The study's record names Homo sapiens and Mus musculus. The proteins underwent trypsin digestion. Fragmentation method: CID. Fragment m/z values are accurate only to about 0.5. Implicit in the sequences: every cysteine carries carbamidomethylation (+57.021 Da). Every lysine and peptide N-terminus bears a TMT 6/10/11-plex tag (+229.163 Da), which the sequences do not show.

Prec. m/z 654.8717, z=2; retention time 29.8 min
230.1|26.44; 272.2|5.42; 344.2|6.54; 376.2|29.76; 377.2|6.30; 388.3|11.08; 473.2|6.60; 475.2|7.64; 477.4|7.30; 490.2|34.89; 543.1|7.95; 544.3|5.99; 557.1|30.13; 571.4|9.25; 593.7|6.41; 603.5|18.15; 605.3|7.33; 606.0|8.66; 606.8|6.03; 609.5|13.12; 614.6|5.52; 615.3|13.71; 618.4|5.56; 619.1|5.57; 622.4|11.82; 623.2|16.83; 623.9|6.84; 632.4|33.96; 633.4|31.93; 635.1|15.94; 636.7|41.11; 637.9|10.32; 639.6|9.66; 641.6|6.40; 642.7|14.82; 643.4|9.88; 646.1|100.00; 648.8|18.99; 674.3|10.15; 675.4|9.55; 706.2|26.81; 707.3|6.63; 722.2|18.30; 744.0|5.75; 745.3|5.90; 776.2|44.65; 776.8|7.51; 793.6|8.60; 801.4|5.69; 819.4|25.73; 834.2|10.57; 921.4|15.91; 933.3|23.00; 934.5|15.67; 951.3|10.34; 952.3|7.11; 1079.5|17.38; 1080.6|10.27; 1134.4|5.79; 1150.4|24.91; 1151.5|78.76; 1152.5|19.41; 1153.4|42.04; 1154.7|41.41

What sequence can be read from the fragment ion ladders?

Precursor m/z 654.8717 at 2+ works out to 1307.729 Da neutral mass.

Reading from the C-terminal end, the y series starts at water plus a proton (19.018):
y1 376.2: +357.2 = K(+229.16)
y2 490.2: +114.0 = N
y4 674.3: +184.1 = possibly A + L/I, or P + S
y5 834.2: +159.9 = C(+57.02)
y6 921.4: +87.2 = S
Last y -> MH+ (whole peptide): 387.3 = possibly A + S, or G + T, after taking off the terminal +229.16

b series, read from the N-terminus, starting from a proton (1.007):
b? 475.2: +474.2 = possibly M + N, after taking off the terminal +229.16
b? 635.1: +159.9 = C(+57.02)
b? 706.2: +71.1 = A
b? 819.4: +113.2 = L/I
b? 933.3: +113.9 = N
Spacing between the final b ion and MH+ minus water: 357.4 = K(+229.16)

Putting the steps together: [gap 387.3]SCALNK. This is not a full sequence. I and L are not distinguished.

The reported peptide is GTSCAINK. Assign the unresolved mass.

387.3 Da is [TMT6plex]-GT, whose residues add up to 387.232.
Total: 1307.727 Da calculated, 1307.729 Da from the precursor.

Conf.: confident, 99%
Peak labels: 376.2 -> y1; 377.2 -> y1 iso1; 473.2 -> y2-NH3; 475.2 -> b3; 490.2 -> y2; 635.1 -> b4; 646.1 -> prec-H2O++; 674.3 -> y4; 706.2 -> b5; 707.3 -> b5 iso1; 801.4 -> b6-H2O; 819.4 -> b6; 834.2 -> y5; 921.4 -> y6; 933.3 -> b7